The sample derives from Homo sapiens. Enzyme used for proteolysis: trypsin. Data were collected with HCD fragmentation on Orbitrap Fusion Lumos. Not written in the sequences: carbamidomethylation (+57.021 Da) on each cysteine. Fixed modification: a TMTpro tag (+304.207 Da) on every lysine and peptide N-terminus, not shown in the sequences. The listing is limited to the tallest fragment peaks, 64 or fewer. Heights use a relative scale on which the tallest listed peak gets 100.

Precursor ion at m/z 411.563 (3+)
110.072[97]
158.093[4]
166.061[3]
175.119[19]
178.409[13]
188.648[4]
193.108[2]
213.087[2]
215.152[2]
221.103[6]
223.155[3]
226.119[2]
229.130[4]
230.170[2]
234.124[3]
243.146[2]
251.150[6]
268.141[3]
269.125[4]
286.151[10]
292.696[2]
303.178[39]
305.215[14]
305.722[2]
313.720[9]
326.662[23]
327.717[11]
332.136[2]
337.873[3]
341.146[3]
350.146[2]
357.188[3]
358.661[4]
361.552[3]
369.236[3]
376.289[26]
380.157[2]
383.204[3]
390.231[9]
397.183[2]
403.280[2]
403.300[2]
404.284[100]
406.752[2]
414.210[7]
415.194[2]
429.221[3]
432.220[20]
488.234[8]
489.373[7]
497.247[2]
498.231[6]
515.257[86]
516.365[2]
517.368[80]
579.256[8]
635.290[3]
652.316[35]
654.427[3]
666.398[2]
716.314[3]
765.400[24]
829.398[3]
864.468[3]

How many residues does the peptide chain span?
7 amino acid residues.

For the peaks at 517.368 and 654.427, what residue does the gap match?
Measured gap 137.059 versus residue mass 137.059: a match to histidine (H).

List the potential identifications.
VLHM(+15.99)EQR
Certainty: firm
Other contenders: none

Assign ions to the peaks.
ion	m/z
y1	175.119
y2	303.178
y3	432.220
y4	579.256
y5	716.314
y5(2+)	358.661
y6	829.398
b1	404.284
b2	517.368
b3	654.427
b3(2+)	327.717
y1-NH3	158.093
y2-NH3	286.151
y3-H2O	414.210
y3-NH3	415.194
y4-CH4SO	515.257
y5-CH4SO	652.316
y5-CH4SO(2+)	326.662
y5-NH3(2+)	350.146
y6-CH4SO	765.400
a1	376.289
a2	489.373
precursor-CH4SO(3+)	390.231
int. LH-CO	223.155
int. LH	251.150
H immonium	110.072
tag ion	305.215

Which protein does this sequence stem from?
Nucleobindin-1 (NUCB1, Q02818), residues 393 to 399.

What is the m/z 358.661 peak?
Peak m/z 358.661 -> y5(2+): the last 5 residues (HMEQR), charge 2+.

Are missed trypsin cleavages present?
None present.